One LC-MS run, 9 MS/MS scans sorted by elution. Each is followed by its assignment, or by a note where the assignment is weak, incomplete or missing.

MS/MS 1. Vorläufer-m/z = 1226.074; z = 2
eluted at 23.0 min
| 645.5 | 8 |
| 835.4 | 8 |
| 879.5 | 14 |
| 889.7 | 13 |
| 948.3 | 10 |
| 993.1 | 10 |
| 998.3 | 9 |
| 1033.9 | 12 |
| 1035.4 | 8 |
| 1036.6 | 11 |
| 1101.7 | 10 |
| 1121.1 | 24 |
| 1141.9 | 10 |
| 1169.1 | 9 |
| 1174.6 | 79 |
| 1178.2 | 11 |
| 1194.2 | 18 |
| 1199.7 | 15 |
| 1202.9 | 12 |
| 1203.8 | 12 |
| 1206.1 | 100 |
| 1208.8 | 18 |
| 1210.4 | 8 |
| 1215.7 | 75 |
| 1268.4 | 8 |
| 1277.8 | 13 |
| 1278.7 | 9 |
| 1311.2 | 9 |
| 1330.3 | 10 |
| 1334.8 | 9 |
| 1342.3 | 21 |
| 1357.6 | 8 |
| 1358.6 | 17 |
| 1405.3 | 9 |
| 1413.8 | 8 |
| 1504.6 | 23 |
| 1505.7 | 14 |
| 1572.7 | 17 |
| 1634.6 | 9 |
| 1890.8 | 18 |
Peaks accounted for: 645.5 y(5); 879.5 y(7) +SF; 1357.6 y(11); 1504.6 y(12) +F; 1572.7 b(14); 993.1 y(17)-18(2+); 1505.7 y(12) 13C
Peptide candidates:
- DYGLLGDNVFDTDFSFDLEIR: probable

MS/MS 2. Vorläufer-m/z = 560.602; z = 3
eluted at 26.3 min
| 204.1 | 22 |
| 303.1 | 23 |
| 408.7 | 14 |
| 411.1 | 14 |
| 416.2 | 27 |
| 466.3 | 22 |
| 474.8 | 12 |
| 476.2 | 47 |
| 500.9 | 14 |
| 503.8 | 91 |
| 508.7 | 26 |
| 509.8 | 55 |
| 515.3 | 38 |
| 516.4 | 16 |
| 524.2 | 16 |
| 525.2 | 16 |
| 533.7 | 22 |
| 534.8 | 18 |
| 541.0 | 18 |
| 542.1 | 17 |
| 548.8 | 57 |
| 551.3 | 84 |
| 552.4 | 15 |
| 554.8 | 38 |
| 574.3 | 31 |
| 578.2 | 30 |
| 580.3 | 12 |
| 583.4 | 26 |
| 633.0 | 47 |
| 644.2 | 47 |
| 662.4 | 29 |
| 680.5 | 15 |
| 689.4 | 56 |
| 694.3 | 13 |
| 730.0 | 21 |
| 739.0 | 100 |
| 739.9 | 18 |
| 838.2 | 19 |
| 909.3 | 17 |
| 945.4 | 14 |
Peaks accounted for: 204.1 y(2) +GK; 303.1 y(3) +V; 416.2 y(4) +I; 515.3 y(5) +V; 662.4 y(6) +F; 644.2 b(5); 408.7 b(7)(2+) +GD; 466.3 b(8)(2+) +D; 509.8 b(9)(2+) +S; 633.0 b(11)(2+) +FV; 689.4 b(12)(2+) +I; 739.0 b(13)(2+) +V; 730.0 b(13)-18(2+); 574.3 b(10)-18(2+) or y(11)-18(2+); 583.4 y(11)(2+) or b(10)(2+); 554.8 precursor-18(3+); 516.4 y(5) 13C
Peptide candidates:
- RQDDEGDDSFVIVGK: secure

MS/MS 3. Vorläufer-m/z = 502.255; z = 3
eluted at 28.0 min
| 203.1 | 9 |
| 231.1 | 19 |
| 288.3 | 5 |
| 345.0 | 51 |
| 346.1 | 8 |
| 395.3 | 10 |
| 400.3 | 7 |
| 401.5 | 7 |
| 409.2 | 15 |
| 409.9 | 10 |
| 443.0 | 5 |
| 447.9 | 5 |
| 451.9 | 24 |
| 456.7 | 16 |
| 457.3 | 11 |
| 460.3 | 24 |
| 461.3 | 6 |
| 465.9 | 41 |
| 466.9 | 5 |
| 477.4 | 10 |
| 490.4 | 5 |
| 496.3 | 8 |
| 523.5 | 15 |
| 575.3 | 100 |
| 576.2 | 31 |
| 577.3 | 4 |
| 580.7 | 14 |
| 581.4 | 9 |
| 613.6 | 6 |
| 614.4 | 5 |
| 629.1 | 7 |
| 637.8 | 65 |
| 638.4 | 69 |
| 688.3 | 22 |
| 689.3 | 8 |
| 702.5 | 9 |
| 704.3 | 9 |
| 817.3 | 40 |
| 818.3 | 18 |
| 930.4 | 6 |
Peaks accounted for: 460.3 y(4); 688.3 y(6) +LD; 702.5 y(12)(2+); 231.1 b(2) +TE; 704.3 b(6); 817.3 b(7) +L; 409.2 b(7)(2+); 523.5 b(9)(2+) +LD; 477.4 b(12)(3+) +DLR; 400.3 b(7)-18(2+); 203.1 a(2); 345.0 y(6)(2+) or y(3); 456.7 b(8)-18(2+) or y(8)-18(2+); 465.9 y(8)(2+) or b(8)(2+); 575.3 y(5) or b(5); 580.7 b(10)(2+) or y(10)(2+); 637.8 y(11)(2+) or b(11)(2+); 496.3 precursor-18(3+); 461.3 y(4) 13C; 689.3 y(6) 13C; 818.3 b(7) 13C
Peptide candidates:
- TEDKTELLDDLRG: secure

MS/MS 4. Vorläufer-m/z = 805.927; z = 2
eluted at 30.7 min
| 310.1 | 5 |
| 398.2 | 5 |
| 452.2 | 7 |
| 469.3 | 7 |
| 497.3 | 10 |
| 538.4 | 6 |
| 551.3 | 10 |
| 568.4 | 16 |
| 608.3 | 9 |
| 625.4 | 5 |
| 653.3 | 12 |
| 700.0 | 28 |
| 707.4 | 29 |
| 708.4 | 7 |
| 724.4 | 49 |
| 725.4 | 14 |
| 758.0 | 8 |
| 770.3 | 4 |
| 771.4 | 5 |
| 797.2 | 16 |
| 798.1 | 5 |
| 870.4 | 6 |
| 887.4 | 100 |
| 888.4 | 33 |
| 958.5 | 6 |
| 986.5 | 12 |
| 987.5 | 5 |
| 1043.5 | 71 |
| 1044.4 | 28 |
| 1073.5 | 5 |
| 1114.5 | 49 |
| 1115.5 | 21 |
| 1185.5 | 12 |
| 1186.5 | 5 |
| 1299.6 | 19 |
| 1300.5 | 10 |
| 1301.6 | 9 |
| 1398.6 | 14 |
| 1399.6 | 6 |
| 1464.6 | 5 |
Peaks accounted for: 310.1 y(2) +YK; 538.4 y(4) +DI; 653.3 y(5) +D; 887.4 y(7) +YA; 986.5 y(8) +V; 1043.5 y(9) +G; 1114.5 y(10) +A; 1185.5 y(11) +A; 1299.6 y(12) +N; 1398.6 y(13) +V; 700.0 y(13)(2+); 497.3 b(5); 568.4 b(6) +A; 625.4 b(7) +G; 958.5 b(10) +VYA; 1073.5 b(11) +D; 1464.6 b(14) +DIY; 551.3 b(6)-17; 608.3 b(7)-17; 707.4 b(8)-17; 398.2 a(4); 469.3 a(5); 724.4 b(8) or y(6); 797.2 precursor-18(2+); 708.4 b(8)-17 13C; 888.4 y(7) 13C; 987.5 y(8) 13C; 1044.4 y(9) 13C; 1115.5 y(10) 13C; 1186.5 y(11) 13C; 1300.5 y(12) 13C; 1399.6 y(13) 13C
Peptide candidates:
- IVVNAAGVYADDIYK: secure

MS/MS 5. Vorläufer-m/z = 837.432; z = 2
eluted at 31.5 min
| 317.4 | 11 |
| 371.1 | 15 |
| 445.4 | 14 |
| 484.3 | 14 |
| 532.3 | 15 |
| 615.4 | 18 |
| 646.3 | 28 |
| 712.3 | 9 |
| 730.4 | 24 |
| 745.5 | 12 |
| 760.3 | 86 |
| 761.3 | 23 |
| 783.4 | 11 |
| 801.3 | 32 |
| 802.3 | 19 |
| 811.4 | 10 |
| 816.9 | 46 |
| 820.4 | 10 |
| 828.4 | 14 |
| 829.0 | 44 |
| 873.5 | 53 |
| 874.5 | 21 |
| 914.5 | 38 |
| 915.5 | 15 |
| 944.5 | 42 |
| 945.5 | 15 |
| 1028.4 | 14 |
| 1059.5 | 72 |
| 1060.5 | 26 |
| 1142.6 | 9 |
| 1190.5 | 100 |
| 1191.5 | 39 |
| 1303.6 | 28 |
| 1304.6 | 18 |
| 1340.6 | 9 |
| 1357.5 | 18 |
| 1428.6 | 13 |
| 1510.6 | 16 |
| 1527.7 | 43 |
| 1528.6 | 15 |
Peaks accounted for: 317.4 y(3) +AVK; 445.4 y(5) +GA; 532.3 y(6) +S; 646.3 y(7) +N; 760.3 y(8) +N; 873.5 y(9) +L; 944.5 y(10) +A; 1059.5 y(11) +D; 1190.5 y(12) +M; 1303.6 y(13) +I; 745.5 y(15)(2+) +GE; 371.1 b(4); 484.3 b(5) +I; 615.4 b(6) +M; 730.4 b(7) +D; 801.3 b(8) +A; 914.5 b(9) +L; 1028.4 b(10) +N; 1142.6 b(11) +N; 1357.5 b(14) +SGA; 1428.6 b(15) +A; 1527.7 b(16) +V; 712.3 b(7)-18; 783.4 b(8)-18; 1340.6 b(14)-17; 1510.6 b(16)-17; 828.4 precursor-18(2+); 761.3 y(8) 13C; 802.3 b(8) 13C; 874.5 y(9) 13C; 915.5 b(9) 13C; 945.5 y(10) 13C; 1060.5 y(11) 13C; 1191.5 y(12) 13C; 1304.6 y(13) 13C; 1528.6 b(16) 13C
Peptide candidates:
- LAGEIMDALNNSGAAVK: secure

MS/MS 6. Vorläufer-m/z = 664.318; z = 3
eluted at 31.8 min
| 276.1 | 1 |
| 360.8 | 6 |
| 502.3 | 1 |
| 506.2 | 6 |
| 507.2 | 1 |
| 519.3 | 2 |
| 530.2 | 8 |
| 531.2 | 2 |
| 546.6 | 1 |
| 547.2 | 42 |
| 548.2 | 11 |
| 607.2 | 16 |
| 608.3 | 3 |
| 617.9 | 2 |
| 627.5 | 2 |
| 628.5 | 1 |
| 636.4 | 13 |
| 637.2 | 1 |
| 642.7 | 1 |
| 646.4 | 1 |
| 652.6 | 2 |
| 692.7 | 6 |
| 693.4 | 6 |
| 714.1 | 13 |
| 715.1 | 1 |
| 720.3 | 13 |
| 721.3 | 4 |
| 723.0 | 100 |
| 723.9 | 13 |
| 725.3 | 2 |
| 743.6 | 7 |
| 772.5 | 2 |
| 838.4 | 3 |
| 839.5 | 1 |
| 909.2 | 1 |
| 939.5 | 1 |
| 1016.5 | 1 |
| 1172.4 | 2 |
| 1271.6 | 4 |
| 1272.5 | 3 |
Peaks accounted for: 276.1 y(2) +TR; 506.2 y(4) +DD; 607.2 y(5) +T; 720.3 y(6) +I; 360.8 y(6)(2+); 723.0 y(13)(2+); 547.2 b(5); 1271.6 b(12); 636.4 b(12)(2+); 692.7 b(13)(2+) +I; 743.6 b(14)(2+) +T; 714.1 y(13)-18(2+); 530.2 b(5)-17; 507.2 y(4) 13C; 531.2 b(5)-17 13C; 548.2 b(5) 13C; 608.3 y(5) 13C; 721.3 y(6) 13C; 1272.5 b(12) 13C
Peptide candidates:
- ADFNVPLNEDGVITDDTR: probable

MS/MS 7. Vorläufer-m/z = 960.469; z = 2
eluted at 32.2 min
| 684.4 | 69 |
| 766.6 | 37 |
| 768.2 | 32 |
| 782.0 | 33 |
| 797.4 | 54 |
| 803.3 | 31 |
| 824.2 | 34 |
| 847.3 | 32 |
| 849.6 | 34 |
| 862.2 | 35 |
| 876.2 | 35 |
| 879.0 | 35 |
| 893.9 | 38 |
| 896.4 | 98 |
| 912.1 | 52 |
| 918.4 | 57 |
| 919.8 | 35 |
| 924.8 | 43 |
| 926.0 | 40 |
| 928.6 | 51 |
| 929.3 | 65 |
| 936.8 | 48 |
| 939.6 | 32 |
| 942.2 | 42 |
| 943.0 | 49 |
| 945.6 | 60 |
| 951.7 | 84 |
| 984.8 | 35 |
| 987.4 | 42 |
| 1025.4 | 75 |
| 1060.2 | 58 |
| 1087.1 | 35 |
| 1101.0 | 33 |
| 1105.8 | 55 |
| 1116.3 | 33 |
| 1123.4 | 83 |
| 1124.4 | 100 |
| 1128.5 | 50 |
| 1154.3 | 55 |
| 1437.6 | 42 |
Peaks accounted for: 1123.4 y(10); 684.4 b(7); 797.4 b(8) +I; 896.4 b(9) +V; 1025.4 b(10) +E; 951.7 precursor-18(2+)
Peptide candidates:
- LAEGLAEIVEEM[Oxidation]NDGSVK: probable

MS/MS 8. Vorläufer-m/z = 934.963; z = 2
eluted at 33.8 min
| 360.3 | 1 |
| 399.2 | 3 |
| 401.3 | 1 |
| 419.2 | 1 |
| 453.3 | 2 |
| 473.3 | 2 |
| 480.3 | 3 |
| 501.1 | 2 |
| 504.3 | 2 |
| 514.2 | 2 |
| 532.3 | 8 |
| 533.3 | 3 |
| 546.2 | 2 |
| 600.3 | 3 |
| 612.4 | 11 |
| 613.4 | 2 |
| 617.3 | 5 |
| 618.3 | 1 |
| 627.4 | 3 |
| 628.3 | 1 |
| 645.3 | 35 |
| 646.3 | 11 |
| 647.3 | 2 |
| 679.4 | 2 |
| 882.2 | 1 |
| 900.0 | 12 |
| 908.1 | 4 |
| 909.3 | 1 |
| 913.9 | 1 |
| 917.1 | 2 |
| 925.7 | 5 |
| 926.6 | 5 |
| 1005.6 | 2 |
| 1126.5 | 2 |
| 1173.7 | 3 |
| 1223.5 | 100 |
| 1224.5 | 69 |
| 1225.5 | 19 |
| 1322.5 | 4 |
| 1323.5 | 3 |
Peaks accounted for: 617.3 y(5)-17; 618.3 y(5)-17 13C
Peptide candidates:
- ASNLLNTQVFFENDTR: uncertain
- ILGDFVPPYNAEVYDR isolated at M+1: outside chance

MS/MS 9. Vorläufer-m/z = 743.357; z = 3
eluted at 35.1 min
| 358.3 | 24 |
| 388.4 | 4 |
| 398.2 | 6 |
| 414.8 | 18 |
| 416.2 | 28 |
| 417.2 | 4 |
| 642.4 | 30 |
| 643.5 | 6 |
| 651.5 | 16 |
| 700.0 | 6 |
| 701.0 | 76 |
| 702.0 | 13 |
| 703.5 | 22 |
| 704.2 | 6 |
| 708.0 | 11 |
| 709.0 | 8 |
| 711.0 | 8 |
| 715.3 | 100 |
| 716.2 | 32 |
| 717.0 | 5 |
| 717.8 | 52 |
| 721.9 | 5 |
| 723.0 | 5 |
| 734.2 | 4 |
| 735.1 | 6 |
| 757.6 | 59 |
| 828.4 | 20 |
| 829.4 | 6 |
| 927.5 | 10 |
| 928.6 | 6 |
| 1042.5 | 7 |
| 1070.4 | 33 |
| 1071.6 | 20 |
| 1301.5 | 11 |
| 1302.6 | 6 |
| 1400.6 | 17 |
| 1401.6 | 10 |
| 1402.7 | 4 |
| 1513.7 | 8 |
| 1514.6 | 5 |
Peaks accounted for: 388.4 y(4); 715.3 y(7) +PDD; 358.3 y(7)(2+); 828.4 y(8) +I; 414.8 y(8)(2+); 927.5 y(9) +V; 734.2 y(13)(2+); 704.2 b(6); 1301.5 b(11); 651.5 b(11)(2+); 1400.6 b(12) +V; 701.0 b(12)(2+); 1513.7 b(13) +I; 757.6 b(13)(2+); 642.4 b(11)-18(2+); 716.2 y(7) 13C; 829.4 y(8) 13C; 928.6 y(9) 13C; 1302.6 b(11) 13C; 1401.6 b(12) 13C; 1514.6 b(13) 13C
Peptide candidates:
- FLADQEGYETFVIPDDVGGR: probable

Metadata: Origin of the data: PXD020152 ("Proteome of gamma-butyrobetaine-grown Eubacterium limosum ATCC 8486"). The analysed material came from Eubacterium limosum. Sample conditions: strain: ATCC 8486; genome: CP019962.1; material: cells; treatment: gamma-butyrobetaine as growth substrate; dose: 50 mM; medium: defined anaerobic low salt medium. Enzyme: trypsin. For these measurements the instrument was Orbitrap Fusion. Fragments were measured at unit resolution, so match them within 0.5 m/z.